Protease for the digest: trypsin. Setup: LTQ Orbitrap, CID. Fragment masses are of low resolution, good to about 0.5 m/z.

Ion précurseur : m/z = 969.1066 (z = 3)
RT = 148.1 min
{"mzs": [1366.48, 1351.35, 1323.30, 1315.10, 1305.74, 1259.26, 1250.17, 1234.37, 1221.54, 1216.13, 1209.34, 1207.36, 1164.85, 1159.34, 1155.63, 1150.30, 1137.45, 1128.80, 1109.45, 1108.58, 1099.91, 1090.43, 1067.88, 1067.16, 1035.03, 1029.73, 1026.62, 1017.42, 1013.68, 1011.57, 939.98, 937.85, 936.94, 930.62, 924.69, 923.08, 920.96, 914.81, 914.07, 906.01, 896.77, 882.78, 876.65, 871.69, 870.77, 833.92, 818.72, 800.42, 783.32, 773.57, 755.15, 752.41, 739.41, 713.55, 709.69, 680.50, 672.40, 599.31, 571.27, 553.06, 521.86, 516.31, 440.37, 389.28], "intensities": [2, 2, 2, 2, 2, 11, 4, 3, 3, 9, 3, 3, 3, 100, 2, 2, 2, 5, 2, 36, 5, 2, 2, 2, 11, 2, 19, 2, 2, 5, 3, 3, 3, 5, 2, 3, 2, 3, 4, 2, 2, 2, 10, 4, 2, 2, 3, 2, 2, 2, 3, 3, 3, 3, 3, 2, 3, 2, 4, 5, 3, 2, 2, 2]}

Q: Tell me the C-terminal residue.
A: Arginine (R).

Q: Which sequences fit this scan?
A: EMQSLTFQNC(+57.02)YSGGFLSHWDQLTR, 99%

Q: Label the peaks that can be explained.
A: {"571.27": "b5-H2O", "672.40": "b6-H2O", "752.41": "y13++", "800.42": "y6-H2O", "914.07": "y15++", "1035.03": "y17++", "1108.58": "y18++", "1155.63": "y9", "1159.34": "y19++", "1221.54": "b10-H2O", "1259.26": "y21++ or b21++"}

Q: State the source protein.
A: Enoyl-CoA hydratase, mitochondrial (ECHS1, Q58DM8), residues 102 to 125 (not unique: other genes encoding it, 1).

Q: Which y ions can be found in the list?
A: y9, y13, y15, y17, y18 and y19.